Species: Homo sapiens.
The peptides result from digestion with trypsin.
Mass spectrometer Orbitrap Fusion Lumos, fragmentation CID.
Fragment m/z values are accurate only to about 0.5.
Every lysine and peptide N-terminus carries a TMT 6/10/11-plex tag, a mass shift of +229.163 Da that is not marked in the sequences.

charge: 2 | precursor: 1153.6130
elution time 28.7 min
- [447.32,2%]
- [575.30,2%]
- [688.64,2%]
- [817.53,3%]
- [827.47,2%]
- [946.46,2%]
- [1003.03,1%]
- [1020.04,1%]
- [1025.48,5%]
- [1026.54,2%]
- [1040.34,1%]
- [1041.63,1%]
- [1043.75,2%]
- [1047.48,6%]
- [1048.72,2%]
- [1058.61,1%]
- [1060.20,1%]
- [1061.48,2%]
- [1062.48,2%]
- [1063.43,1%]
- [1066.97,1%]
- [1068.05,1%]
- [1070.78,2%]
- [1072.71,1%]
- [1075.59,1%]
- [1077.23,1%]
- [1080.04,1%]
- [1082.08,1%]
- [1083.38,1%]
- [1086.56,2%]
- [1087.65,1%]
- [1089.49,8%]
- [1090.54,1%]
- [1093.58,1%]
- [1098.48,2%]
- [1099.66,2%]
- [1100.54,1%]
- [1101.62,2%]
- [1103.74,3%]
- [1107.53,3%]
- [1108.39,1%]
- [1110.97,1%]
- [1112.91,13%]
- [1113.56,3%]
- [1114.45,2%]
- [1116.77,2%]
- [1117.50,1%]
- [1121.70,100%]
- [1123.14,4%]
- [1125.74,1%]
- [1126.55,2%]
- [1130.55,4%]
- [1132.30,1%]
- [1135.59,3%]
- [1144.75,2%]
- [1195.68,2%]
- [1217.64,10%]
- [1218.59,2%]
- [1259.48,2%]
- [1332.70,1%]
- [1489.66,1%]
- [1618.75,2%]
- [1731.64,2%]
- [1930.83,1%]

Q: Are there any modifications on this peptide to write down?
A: Yes; oxidation on M7.

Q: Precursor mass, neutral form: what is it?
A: M = (m/z − 1.00728) × 2 = 2305.211 Da.

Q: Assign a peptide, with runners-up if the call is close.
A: AGINQNM(ox)DAVTEELQAK 0.99

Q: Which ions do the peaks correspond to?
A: y2 at 447.32, y5 at 817.53, y7 at 1047.48, y9 at 1217.64, b8 at 1089.49, b10 at 1259.48, b13 at 1618.75, precursor-H2O++ at 1144.75, b8 M+1 at 1090.54, y9 M+1 at 1218.59

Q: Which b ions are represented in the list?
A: b8, b10 and b13.

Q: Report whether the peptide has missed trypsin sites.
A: No site was missed.

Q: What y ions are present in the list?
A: y2, y5, y7 and y9.